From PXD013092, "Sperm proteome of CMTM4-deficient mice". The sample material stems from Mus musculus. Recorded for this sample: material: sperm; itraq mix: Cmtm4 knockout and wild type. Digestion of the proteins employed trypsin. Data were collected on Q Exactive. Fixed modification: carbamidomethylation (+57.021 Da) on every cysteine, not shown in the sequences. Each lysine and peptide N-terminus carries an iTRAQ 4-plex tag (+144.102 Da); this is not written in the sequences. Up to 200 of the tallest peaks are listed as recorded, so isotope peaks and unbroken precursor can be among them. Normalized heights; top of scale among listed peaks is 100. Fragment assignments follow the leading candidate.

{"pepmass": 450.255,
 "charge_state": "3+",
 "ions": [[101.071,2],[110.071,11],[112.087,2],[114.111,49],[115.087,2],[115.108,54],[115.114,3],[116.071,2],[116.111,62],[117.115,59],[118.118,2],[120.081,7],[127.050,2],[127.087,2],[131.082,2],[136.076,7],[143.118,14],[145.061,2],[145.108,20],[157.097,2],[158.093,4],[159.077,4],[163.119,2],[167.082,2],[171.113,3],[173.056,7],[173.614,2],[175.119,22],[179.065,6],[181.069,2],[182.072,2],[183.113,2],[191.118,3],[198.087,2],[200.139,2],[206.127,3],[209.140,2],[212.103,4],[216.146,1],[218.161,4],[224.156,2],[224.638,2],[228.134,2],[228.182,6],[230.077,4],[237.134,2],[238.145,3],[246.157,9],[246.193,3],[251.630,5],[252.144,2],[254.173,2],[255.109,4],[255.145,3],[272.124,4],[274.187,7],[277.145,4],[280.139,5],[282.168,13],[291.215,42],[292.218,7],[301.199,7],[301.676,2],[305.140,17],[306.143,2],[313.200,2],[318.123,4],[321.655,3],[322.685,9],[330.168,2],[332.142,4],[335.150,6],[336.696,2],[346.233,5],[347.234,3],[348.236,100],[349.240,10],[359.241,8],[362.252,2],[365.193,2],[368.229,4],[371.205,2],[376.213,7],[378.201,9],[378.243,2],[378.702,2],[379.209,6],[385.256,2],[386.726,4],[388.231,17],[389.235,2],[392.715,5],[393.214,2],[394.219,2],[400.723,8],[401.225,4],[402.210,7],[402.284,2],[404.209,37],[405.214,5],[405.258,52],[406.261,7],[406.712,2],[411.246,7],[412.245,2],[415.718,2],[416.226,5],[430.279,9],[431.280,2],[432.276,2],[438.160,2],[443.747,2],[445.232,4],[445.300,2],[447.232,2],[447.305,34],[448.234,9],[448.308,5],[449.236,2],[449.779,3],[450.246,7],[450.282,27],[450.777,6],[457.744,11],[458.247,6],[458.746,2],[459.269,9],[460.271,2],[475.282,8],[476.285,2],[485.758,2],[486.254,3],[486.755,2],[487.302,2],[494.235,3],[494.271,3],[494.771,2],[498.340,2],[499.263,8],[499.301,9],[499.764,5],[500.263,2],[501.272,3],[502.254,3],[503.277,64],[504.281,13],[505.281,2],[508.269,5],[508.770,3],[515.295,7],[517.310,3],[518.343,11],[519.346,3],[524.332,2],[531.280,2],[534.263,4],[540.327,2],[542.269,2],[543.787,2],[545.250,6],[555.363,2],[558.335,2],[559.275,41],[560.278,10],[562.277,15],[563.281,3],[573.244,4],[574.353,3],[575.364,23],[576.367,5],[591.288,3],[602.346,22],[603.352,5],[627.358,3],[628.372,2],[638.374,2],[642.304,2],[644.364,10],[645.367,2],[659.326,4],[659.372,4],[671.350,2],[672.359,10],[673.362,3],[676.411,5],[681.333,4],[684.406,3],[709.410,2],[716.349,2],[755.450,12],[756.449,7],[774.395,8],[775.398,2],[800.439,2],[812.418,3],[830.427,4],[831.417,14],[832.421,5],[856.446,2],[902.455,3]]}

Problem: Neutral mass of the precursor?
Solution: Result 1347.743 Da; calc: (m/z − 1.00728) × 3.

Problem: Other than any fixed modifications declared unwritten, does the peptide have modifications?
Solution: No, nothing to report.

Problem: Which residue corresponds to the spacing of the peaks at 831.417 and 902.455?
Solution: Delta = 71.038; match: alanine (A) (residue mass 71.037).

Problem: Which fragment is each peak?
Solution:
- 291.215: y1
- 348.236: y2
- 447.305: y3
- 224.156: y3++
- 518.343: y4
- 575.364: y5
- 305.140: b1
- 404.209: b2
- 503.277: b3
- 602.346: b4
- 659.372: b5
- 774.395: b6
- 831.417: b7
- 902.455: b8
- 274.187: y1-NH3
- 430.279: y3-NH3
- 558.335: y5-NH3
- 336.696: y6-H2O++
- 277.145: a1
- 376.213: a2
- 475.282: a3
- 574.353: a4
- 143.118: int. AV-CO
- 145.061: int. GD-CO
- 157.097: int. VG
- 171.113: int. AV
- 173.056: int. GD
- 228.134: int. GAV
- 230.077: int. GDG
- 272.124: int. VGD
- 145.108: cleaved tag
- 114.111: reporter ion
- 115.108: reporter ion
- 115.114: reporter ion
- 116.111: reporter ion
- 117.115: reporter ion
- 118.118: reporter ion isotope
- 292.218: y1 isotope
- 306.143: b1 isotope
- 349.240: y2 isotope
- 405.214: b2 isotope
- 431.280: y3-NH3 isotope
- 448.308: y3 isotope
- 476.285: a3 isotope
- 504.281: b3 isotope
- 505.281: b3 2nd isotope
- 519.346: y4 isotope
- 576.367: y5 isotope
- 603.352: b4 isotope
- 775.398: b6 isotope
- 832.421: b7 isotope

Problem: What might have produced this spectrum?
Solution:
1) CVVVGDGAVGK (99%)

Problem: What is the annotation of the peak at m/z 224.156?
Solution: The ion y3++ gives the peak at m/z 224.156; it corresponds to the last 3 residues (VGK), charge 2+.

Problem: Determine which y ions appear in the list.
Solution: y1, y2, y3, y4 and y5.